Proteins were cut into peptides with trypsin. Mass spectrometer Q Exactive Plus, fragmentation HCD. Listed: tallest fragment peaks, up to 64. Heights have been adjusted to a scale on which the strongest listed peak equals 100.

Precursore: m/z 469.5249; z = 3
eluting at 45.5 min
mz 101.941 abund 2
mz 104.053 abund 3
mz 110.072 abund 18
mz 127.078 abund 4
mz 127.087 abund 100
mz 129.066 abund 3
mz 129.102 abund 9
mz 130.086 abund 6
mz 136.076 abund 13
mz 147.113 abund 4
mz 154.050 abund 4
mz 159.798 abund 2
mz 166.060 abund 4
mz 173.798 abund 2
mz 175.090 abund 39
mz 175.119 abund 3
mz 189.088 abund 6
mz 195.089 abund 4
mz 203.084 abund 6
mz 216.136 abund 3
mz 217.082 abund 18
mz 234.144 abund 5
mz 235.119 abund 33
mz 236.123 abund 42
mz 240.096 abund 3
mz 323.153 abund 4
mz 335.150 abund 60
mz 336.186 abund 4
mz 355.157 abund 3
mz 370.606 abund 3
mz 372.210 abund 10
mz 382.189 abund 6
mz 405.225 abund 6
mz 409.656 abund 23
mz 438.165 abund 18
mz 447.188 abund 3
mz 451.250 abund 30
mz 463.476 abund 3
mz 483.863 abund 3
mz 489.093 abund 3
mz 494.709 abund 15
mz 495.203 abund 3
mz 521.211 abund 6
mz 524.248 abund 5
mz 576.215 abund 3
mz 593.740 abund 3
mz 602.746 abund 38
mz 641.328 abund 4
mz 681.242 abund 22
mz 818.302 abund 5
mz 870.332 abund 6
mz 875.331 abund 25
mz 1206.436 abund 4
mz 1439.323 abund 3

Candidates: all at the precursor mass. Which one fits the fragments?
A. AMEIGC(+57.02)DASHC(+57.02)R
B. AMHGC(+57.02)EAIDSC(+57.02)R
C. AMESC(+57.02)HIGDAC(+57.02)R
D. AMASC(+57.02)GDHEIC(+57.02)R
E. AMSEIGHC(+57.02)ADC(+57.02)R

Final answer: E, AMSEIGHC(+57.02)ADC(+57.02)R.

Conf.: high
Marked peaks:
| m/z | ion |
|---|---|
| 104.053 | M immonium |
| 110.072 | H immonium |
| 175.090 | a2+ |
| 175.119 | y1+ |
| 195.089 | internal GH |
| 203.084 | b2+ |
| 217.082 | y3-NH3++ |
| 335.150 | y2+ |
| 409.656 | y6++ |
| 438.165 | y7++ |
| 494.709 | y8++ |
| 521.211 | y4+ |
| 593.740 | y10-H2O++ |
| 602.746 | y10++ |
| 681.242 | y5+ |
| 818.302 | y6+ |
| 875.331 | y7+ |